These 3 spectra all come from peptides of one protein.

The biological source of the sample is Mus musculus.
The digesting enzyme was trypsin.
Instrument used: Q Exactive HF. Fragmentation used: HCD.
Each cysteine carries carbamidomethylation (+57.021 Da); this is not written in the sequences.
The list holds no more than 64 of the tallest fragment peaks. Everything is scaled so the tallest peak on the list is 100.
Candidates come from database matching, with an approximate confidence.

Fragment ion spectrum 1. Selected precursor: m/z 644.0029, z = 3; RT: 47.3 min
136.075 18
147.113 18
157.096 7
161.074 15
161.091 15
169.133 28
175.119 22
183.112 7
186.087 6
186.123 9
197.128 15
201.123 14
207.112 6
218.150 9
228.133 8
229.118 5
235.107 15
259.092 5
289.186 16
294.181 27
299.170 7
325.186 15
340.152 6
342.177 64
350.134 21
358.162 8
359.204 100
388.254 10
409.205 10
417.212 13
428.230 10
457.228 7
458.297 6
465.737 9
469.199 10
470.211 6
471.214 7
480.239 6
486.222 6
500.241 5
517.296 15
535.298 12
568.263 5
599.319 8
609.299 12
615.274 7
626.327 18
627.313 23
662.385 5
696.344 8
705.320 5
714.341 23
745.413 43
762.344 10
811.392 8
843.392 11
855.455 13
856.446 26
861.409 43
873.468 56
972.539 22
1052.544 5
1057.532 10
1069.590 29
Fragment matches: y8 at 873.468; y7 at 745.413; b8 at 861.409; y10 at 1069.590; int PV-CO at 169.133; y8-NH3 at 856.446; b7 at 714.341; y9 at 972.539; y1 at 147.113; y3 at 289.186; y5 at 517.296; int PV at 197.128; int PVQ at 325.186; y2-NH3 at 201.123; y8-H2O at 855.455; y10²⁺ at 535.298; b8-H2O at 843.392; y8-H2O²⁺ at 428.230; b10 at 1057.532; y4 at 388.254; int GK at 186.123; y2 at 218.150; int VQ at 228.133; int VEE at 358.162; b6 at 599.319; b2 at 157.096; int VEEV at 457.228; int GQ at 186.087; int QVEE at 486.222; int VEE-H2O at 340.152; int VE at 229.118; int EE at 259.092
Peptide: VGKEGQDFPVQVEEVAAK, probability 99%

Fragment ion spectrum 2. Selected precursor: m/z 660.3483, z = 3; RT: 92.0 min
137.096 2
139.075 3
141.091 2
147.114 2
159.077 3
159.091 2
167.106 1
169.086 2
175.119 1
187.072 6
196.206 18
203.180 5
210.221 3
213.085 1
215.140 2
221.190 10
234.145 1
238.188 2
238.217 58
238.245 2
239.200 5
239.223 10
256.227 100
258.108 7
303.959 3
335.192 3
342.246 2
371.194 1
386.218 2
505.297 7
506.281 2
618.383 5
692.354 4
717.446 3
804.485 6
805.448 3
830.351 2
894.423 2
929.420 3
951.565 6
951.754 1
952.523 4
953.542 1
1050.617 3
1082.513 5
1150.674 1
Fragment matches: b3 at 258.108; y5 at 505.297; b2 at 187.072; y8 at 804.485; y6 at 618.383; y10 at 1050.617; a2 at 159.077; b10 at 929.420; y7 at 717.446; y3 at 335.192; y1 at 147.114; b9 at 830.351; y2 at 234.145; b4 at 371.194
Peptide: DAALSDAGEVVFSVLGLTSK, probability 99%

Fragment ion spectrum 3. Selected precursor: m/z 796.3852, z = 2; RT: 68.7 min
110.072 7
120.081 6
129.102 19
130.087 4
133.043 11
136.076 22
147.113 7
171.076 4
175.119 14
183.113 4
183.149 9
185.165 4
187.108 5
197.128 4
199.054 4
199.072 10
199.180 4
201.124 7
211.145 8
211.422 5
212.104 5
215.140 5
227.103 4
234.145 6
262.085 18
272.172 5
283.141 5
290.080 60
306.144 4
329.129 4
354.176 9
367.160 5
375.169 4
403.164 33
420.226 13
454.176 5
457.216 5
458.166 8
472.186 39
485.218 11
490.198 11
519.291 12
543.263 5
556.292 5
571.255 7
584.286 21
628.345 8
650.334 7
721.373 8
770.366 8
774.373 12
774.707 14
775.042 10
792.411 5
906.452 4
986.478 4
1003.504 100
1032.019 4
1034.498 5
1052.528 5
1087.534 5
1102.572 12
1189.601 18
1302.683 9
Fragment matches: y9 at 1003.504; b2 at 290.080; b4-H2O at 472.186; b3 at 403.164; int PNAAMV at 584.286; y1-H2O at 129.102; a2 at 262.085; y11 at 1189.601; y3 at 420.226; y4 at 519.291; y10 at 1102.572; int PNAAM at 485.218; b4 at 490.198; a1 at 133.043; int PNAA at 354.176; y12 at 1302.683; y6 at 721.373; y1 at 147.113; int LS at 201.124; b5-H2O at 571.255; y5 at 650.334; y2 at 234.145; int PNA at 283.141; int SV at 187.108; y7 at 792.411; int PN at 212.104; y1-NH3 at 130.087; y9-NH3 at 986.478; int VP at 197.128; a3 at 375.169; y8 at 906.452; int LS-H2O at 183.113
Peptide: CELSVPNAAMVWSK, probability 99%

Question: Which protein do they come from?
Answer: Obscurin (Obscn, A2AAJ9).